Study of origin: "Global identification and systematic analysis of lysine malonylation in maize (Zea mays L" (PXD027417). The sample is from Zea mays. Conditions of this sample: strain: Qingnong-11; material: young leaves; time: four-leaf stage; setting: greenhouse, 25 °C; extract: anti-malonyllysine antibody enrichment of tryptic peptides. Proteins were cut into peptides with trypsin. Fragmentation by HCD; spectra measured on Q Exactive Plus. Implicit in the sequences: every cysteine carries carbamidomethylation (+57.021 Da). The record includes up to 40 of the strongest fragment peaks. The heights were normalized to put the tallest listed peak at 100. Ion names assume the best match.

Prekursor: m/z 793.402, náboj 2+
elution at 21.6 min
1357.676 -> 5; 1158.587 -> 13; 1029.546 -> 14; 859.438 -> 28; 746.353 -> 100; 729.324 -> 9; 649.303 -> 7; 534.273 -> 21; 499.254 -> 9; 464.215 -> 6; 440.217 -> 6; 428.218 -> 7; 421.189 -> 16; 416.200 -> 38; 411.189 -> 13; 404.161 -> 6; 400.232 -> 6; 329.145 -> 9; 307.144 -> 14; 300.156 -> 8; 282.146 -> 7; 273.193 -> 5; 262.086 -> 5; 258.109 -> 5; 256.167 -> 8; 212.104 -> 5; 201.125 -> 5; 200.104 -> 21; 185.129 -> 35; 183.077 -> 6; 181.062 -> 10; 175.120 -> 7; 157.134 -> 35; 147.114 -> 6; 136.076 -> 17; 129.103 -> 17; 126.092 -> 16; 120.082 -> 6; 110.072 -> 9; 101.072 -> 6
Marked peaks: y1 +K at 147.114 | y2 +C at 307.144 | y3 +N at 421.189 | y4 +L at 534.273 | y5 +D at 649.303 | y6 +P at 746.353 | y7 +L at 859.438 | b2 +AI at 185.129 | b3 +A at 256.167 | y1-H2O at 129.103 | y3-NH3 at 404.161 | y6-NH3 at 729.324 | a2 at 157.134 | internal-AQ at 200.104 | internal-QE at 258.109 | internal-AQE at 329.145 | internal-PDLN at 440.217 | imm(Q) at 101.072
Sequence: AIAQEK[Malonyl]LPDLNCK
Estimated confidence: near certain, 99%
Other contenders: n/a
Modifications: malonylation on K6
Theoretical neutral mass: 1584.7818 Da
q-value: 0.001
Neutral mass: 1584.789 Da